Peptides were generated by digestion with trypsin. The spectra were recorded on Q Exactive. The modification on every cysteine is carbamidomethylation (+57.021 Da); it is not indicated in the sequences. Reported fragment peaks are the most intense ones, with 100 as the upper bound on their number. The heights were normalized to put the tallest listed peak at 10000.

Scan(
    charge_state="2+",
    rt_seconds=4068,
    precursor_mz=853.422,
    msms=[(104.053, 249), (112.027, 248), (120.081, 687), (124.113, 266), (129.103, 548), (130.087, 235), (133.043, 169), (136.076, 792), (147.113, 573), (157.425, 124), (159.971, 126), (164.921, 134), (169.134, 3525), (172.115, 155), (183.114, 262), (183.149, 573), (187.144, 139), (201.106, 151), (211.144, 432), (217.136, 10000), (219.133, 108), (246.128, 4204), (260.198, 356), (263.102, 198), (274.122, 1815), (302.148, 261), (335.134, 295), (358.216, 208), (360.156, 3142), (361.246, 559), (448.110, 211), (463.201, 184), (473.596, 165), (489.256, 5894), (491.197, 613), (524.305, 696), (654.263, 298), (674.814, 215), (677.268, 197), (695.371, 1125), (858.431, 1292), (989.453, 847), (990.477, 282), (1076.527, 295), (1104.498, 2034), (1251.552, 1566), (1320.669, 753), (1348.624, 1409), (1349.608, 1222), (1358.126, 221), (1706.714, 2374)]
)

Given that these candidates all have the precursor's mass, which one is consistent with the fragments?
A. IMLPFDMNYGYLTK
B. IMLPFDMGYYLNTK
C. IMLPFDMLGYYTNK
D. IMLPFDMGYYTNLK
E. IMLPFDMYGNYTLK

IMLPFDMYGNYTLK, listed as E.

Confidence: 0.99
Fragment annotation: 147.113 [y1+ +K]; 260.198 [y2+ +L]; 361.246 [y3+ +T]; 524.305 [y4+ +Y]; 695.371 [y6+ +GN]; 858.431 [y7+ +Y]; 1104.498 [y9+ +DM]; 1251.552 [y10+ +F]; 1348.624 [y11+ +P]; 674.814 [y11++]; 358.216 [b3+ +IML]; 129.103 [y1-H2O+]; 130.087 [y1-NH3+]; 217.136 [a2+]; 183.149 [int(LP-CO)]; 211.144 [int(LP)]; 263.102 [int(FD)]; 335.134 [int(YGN)]; 360.156 [int(PFD)]; 489.256 [int(MLPF)]; 491.197 [int(PFDM)]; 104.053 [M immonium]; 120.081 [F immonium]; 136.076 [Y immonium]